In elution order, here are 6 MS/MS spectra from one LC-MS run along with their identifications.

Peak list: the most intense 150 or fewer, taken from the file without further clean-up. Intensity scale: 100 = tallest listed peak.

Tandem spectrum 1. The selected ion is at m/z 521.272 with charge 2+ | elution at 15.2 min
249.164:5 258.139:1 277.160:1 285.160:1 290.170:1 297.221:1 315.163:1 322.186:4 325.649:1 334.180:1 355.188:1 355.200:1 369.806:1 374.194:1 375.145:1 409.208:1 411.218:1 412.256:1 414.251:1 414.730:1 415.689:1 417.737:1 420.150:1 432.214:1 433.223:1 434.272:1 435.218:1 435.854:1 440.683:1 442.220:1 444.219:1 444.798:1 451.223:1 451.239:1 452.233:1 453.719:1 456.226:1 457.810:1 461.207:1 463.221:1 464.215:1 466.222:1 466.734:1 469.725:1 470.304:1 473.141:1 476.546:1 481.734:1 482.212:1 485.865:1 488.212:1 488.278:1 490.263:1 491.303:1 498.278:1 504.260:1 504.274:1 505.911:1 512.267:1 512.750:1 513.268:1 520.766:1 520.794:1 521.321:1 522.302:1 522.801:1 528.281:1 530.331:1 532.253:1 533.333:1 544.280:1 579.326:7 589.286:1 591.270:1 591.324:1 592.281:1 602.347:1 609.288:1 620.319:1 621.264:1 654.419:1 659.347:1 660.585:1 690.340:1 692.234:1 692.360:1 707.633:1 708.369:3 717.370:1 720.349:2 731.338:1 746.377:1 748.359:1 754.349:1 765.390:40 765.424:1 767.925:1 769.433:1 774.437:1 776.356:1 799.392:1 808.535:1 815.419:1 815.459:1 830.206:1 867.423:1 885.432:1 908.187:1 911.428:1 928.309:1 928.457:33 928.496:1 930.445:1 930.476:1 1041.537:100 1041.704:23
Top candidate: LYGEKEFR
Match confidence: 0.99
Modified residues: none | Calculated monoisotopic mass: 1040.5291 Da | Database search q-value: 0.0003 | Residues the ladder does not order: none
Peak identities: 249.16 a2, 277.16 b2, 290.17 y4(2+), 322.19 y2, 334.18 b3, 374.19 y6-H2O(2+), 433.22 y3-H2O, 451.24 y3, 456.23 y7-NH3(2+), 463.22 b4, 512.27 p-H2O(2+), 512.75 p-NH3(2+), 579.33 y4, 591.32 b5, 692.36 a6, 708.37 y5, 720.35 b6, 748.36 y6-NH3, 765.39 y6, 867.42 b7, 911.43 y7-NH3, 928.46 y7, 1041.54 p

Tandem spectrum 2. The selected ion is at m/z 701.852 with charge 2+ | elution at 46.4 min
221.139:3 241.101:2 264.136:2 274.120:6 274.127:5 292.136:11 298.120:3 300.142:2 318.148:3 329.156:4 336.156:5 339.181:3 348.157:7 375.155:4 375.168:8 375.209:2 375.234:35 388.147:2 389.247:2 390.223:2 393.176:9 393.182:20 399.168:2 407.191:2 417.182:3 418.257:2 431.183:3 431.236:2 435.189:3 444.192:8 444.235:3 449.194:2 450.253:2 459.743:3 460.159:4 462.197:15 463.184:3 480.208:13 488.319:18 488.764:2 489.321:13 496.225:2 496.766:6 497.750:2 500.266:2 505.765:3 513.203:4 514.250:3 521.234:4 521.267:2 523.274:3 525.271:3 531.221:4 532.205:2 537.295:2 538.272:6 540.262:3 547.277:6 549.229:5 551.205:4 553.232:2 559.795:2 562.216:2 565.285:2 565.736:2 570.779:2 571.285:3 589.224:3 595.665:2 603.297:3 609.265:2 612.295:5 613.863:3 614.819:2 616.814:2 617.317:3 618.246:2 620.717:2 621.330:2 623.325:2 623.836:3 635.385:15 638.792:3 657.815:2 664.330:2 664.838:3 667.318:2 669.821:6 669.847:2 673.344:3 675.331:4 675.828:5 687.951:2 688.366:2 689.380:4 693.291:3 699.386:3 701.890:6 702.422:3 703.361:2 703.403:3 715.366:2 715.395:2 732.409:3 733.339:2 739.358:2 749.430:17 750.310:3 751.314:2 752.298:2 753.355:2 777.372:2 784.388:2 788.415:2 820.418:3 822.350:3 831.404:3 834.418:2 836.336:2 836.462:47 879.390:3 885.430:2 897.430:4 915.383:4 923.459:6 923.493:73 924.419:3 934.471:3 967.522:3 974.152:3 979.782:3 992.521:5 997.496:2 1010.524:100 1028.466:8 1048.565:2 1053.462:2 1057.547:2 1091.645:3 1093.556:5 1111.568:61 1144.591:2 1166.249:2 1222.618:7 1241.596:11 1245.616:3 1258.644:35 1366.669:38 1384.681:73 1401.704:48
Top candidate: GSFTSSSNFISIR
Match confidence: 0.99
Modified residues: none | Calculated monoisotopic mass: 1401.6888 Da | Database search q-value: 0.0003 | Organism: Bos taurus | Residues the ladder does not order: S11-R13
Peak identities: 264.14 a3, 274.12 b3-H2O, 336.16 SFT internal, 375.17 b4-H2O, 375.23 y3, 393.18 b4, 462.20 b5-H2O, 480.21 b5, 488.32 y4, 496.77 y9-H2O(2+), 505.77 y9(2+), 549.23 b6-H2O, 635.39 y5, 664.33 y12-H2O(2+), 664.84 y12-H2O(2+) 13C, 673.34 y12(2+), 732.41 y6-NH3, 749.43 y6, 750.31 b8-H2O, 751.31 b8-H2O 13C, 836.46 y7, 915.38 b9, 923.49 y8, 992.52 y9-H2O, 1010.52 y9, 1028.47 b10, 1093.56 y10-H2O, 1111.57 y10, 1258.64 y11

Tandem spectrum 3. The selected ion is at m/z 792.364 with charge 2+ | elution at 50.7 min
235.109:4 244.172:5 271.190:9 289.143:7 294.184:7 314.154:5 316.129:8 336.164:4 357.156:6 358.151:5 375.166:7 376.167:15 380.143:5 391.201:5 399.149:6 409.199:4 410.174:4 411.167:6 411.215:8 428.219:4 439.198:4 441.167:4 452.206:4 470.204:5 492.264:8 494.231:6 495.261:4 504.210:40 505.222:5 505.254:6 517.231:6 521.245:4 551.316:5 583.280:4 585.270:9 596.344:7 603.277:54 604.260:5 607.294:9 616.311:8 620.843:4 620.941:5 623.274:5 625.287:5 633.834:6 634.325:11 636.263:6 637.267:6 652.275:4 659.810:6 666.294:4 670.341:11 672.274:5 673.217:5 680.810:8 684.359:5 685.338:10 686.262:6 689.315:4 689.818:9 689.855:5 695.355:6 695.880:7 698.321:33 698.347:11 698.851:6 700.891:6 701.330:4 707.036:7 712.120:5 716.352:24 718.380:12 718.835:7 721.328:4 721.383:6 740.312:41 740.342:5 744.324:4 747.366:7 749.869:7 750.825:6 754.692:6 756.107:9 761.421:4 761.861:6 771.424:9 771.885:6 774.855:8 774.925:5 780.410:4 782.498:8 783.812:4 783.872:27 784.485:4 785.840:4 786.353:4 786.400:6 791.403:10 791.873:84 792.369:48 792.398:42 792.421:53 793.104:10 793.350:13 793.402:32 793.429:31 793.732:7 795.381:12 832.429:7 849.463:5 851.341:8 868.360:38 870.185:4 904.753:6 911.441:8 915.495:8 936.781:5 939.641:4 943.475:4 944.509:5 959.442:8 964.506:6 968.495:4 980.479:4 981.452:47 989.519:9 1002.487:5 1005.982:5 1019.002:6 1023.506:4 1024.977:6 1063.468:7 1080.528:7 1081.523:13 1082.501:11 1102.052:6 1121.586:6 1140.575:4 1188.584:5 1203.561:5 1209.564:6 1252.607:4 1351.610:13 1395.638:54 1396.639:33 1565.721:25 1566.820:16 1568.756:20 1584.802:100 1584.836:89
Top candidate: STWEVIQDSEDFK
Match confidence: 0.99
Modified residues: none | Calculated monoisotopic mass: 1582.7151 Da | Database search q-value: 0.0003 | Organism: Bos taurus | Residues the ladder does not order: S1-T2, S9-D11, F12-K13
Peak identities: 294.18 y2, 357.16 b3-H2O, 375.17 b3, 391.20 y3-H2O, 504.21 b4, 585.27 b5-H2O, 603.28 b5, 625.29 y5, 689.32 y11-H2O(2+), 689.82 y11-NH3(2+), 698.32 y11(2+), 698.35 b6-H2O, 716.35 b6, 740.31 y6, 740.34 y12-NH3(2+), 792.37 p(2+), 851.34 y7-NH3, 868.36 y7, 959.44 b8, 981.45 y8, 1080.53 y9, 1209.56 y10, 1395.64 y11, 1396.64 y11 13C

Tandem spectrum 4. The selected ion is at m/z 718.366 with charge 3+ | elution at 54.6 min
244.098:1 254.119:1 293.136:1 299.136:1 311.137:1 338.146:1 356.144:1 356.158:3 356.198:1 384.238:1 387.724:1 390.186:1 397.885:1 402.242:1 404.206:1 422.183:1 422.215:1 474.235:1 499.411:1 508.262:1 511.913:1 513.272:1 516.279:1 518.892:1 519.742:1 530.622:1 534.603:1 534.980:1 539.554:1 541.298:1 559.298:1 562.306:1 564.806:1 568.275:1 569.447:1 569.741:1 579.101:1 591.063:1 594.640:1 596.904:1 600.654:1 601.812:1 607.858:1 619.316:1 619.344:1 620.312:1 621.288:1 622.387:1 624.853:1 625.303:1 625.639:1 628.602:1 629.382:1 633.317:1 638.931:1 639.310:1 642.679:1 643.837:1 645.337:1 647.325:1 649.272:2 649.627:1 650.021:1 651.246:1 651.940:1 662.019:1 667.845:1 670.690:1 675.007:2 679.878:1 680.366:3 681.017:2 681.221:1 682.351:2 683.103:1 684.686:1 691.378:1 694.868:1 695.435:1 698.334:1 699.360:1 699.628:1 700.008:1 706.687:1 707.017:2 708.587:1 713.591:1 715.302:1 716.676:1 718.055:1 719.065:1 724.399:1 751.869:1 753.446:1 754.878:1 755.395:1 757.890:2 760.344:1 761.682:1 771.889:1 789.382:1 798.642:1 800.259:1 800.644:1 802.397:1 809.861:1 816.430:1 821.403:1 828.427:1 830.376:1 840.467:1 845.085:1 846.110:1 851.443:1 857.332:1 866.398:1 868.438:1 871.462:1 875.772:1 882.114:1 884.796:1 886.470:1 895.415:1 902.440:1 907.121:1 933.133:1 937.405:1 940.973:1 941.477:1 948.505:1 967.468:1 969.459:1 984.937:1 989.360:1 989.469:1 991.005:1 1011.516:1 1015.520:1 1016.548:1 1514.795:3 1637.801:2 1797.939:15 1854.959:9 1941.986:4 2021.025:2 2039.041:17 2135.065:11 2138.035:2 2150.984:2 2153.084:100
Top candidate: GGPSGPSVEEKLEQLENQVR
Match confidence: 0.90
Modified residues: none | Calculated monoisotopic mass: 2152.0760 Da | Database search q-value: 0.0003 | Organism: Bos taurus | Residues the ladder does not order: P6-V8, E9-K11, Q18-R20
Peak identities: 299.14 b4, 338.15 b5-H2O, 356.16 b5, 384.24 y3-H2O, 402.24 y3, 508.26 y8(2+), 564.81 y9(2+), 625.30 b13-H2O(2+), 639.31 b8, 645.34 y5, 698.33 b14(2+), 699.36 y19(3+), 754.88 b15(2+), 757.89 y12(2+), 886.47 y7, 1011.52 y18-NH3(2+), 1015.52 y8, 1514.80 y12, 1637.80 b16, 1797.94 y15, 1854.96 y16, 1941.99 y17, 2021.03 y18-H2O, 2039.04 y18, 2153.08 p

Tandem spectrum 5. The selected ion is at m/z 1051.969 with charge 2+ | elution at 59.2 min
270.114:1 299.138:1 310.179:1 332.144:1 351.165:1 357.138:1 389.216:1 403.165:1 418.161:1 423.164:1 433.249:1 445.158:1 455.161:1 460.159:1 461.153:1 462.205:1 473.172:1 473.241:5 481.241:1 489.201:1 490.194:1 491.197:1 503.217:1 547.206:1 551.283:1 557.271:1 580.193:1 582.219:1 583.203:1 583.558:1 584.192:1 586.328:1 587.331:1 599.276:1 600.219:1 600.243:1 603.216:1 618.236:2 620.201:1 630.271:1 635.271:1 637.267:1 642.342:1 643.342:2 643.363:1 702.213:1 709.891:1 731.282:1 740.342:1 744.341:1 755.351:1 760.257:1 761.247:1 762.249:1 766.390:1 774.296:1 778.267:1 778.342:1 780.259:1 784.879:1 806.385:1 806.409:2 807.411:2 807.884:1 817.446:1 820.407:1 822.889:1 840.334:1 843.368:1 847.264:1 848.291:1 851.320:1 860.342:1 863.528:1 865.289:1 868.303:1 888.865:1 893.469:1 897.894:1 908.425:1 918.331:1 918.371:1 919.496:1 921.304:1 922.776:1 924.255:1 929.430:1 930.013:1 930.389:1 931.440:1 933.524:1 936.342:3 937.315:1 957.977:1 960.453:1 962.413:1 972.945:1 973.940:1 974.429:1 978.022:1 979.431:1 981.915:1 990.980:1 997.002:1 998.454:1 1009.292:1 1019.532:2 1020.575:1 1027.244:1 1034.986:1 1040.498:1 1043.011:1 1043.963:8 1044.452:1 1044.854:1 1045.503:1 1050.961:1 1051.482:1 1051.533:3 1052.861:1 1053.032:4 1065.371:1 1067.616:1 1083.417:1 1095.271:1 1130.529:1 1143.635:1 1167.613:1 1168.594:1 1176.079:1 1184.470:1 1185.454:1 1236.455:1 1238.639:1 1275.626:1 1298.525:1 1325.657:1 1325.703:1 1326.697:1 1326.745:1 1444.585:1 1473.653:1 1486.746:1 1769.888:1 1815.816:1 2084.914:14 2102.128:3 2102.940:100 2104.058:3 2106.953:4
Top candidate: ASENSEC(+57.02)SAFTLYGIYYK
Match confidence: 0.90
Modified residues: carbamidomethylation on C7 | Calculated monoisotopic mass: 2101.9303 Da | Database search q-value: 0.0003 | Organism: Bos taurus | Residues the ladder does not order: A1-S2, N4-S5, Y17-K18
Peak identities: 270.11 b3-H2O, 310.18 y2, 473.24 y3, 489.20 b5, 586.33 y4, 600.22 b6-H2O, 618.24 b6, 643.34 y5, 760.26 b7-H2O, 761.25 b7-NH3, 762.25 b7-NH3 13C, 778.27 b7, 806.41 y6, 807.41 y6 13C, 807.88 y13(2+), 865.29 b8, 908.43 y15(2+), 918.33 b9-H2O, 919.50 y7, 936.34 b9, 972.95 y16(2+), 1083.42 b10, 1167.61 y9, 1184.47 b11, 1238.64 y10, 1325.66 y11, 1815.82 y15, 2102.94 p

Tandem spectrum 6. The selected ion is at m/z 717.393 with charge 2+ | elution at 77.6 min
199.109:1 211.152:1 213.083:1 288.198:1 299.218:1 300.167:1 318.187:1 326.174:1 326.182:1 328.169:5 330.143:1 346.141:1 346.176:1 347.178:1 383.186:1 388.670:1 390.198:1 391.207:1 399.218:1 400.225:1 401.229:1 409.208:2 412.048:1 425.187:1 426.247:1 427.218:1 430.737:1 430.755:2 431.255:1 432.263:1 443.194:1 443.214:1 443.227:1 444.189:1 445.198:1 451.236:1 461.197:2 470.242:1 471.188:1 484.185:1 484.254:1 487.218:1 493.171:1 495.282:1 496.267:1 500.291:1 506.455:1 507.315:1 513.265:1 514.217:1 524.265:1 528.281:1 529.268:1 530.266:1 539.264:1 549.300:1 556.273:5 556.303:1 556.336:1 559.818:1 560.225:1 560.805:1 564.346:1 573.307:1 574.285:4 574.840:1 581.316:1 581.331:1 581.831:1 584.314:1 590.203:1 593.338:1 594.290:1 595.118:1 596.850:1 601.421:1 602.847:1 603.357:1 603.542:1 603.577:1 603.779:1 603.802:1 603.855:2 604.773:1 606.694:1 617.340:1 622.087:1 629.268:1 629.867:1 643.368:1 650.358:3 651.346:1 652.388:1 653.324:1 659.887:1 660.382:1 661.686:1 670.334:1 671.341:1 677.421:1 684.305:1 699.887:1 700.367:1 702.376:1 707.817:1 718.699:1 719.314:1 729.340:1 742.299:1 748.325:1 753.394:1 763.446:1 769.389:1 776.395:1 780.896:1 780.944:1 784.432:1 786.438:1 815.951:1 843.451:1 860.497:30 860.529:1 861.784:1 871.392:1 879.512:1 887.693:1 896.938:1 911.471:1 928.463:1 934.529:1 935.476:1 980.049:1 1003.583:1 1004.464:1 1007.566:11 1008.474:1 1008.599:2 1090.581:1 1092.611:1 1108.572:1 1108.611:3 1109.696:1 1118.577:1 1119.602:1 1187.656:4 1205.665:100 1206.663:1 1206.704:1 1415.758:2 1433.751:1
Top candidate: DIPTFPLGSAFLR
Match confidence: 0.99
Modified residues: none | Calculated monoisotopic mass: 1432.7715 Da | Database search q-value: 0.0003 | Organism: Bos taurus | Residues the ladder does not order: D1-I2, S9-R13
Peak identities: 199.11 PT internal, 326.17 b3, 346.18 PTF internal, 409.21 b4-H2O, 427.22 b4, 430.76 y8(2+), 431.26 y8(2+) 13C, 443.23 PTFP internal, 495.28 y9-H2O(2+), 556.27 b5-H2O, 574.29 b5, 593.34 y5, 650.36 y6, 653.32 b6-H2O, 671.34 b6, 763.45 y7, 860.50 y8, 1007.57 y9, 1108.61 y10, 1187.66 y11-H2O, 1205.67 y11, 1206.66 y11 13C

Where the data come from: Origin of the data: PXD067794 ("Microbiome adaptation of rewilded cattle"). Taxonomy: Bos taurus. The study examines the gut microbiome of a herd of rewilded cattle foraging on forest plants, grasses and seaweeds, using metagenomics, metaproteomics and plant DNA sequencing. Faecal samples from one collection period were analysed by metaproteomics to see which forages are digested and how microbial functions look. The sample: material: feces; setting: rewilded free-ranging herd, forest and coastal foraging; extract: microbial cell protein, in-gel tryptic digest. Proteolysis: trypsin. Instrument of acquisition: timsTOF Pro.